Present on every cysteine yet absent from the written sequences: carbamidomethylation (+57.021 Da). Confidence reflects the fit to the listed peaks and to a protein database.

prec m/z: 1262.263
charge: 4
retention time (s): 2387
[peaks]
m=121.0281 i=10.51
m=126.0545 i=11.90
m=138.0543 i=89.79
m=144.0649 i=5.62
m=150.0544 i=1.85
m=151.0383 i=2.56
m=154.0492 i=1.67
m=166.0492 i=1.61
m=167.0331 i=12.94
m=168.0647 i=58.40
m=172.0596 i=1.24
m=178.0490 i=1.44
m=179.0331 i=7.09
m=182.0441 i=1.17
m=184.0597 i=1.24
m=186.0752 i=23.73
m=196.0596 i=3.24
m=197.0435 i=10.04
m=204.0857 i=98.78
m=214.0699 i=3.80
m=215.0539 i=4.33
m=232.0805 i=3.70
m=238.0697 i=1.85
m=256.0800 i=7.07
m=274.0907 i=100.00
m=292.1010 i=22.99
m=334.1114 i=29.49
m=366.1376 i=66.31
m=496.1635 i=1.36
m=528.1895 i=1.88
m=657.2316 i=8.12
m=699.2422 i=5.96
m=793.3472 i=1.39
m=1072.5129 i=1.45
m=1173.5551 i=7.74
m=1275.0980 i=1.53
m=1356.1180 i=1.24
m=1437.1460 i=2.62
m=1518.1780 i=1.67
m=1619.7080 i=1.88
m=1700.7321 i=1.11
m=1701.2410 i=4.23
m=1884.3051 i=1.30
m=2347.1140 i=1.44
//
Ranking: no reliable match

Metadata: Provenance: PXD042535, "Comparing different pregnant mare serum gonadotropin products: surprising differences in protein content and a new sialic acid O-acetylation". Derived from Equus caballus. Conditions of this sample: material: pregnant mare serum gonadotropin product; product: company B. Cleaved with trypsin. These spectra were measured on Q Exactive.